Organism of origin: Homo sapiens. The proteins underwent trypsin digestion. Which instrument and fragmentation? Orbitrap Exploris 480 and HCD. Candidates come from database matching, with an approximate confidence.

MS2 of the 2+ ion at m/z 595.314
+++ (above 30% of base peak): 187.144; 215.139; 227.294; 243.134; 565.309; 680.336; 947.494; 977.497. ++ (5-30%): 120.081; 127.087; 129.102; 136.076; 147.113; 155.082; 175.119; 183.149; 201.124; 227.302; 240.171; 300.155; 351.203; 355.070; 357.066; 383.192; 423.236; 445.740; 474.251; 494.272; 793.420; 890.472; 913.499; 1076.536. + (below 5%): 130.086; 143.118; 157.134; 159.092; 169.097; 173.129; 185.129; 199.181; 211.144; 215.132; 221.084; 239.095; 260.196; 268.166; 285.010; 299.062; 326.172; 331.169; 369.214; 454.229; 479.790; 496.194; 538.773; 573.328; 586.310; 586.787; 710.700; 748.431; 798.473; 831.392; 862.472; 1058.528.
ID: IEGPIDAAFTR
Assignment confidence: 99%
Next best: none
Mods: none
Elemental formula: C53H84N14O17
Explained intensity: 63%
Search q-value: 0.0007
Protein match: Vitronectin (VTN, P04004)
Residues: 202-212
Neutral mass: 1188.613 Da
Peptide ends: one end was not made by the enzyme
Order taken from the database: F9-T10
Peaks accounted for:
m/z 120.081: imm F
m/z 127.087: internal-GP-CO
m/z 155.082: internal-GP
m/z 175.119: y1
m/z 183.149: internal-PI-CO
m/z 211.144: internal-PI
m/z 215.139: a2
m/z 243.134: b2
m/z 268.166: internal-GPI
m/z 300.155: b3
m/z 326.172: internal-PID
m/z 383.192: internal-GPID
m/z 423.236: y3
m/z 445.740: y8++
m/z 474.251: y9++
m/z 494.272: y4
m/z 538.773: y10++
m/z 565.309: y5
m/z 586.310: parent-H2O++
m/z 680.336: y6
m/z 793.420: y7
m/z 890.472: y8
m/z 947.494: y9
m/z 1058.528: y10-H2O
m/z 1076.536: y10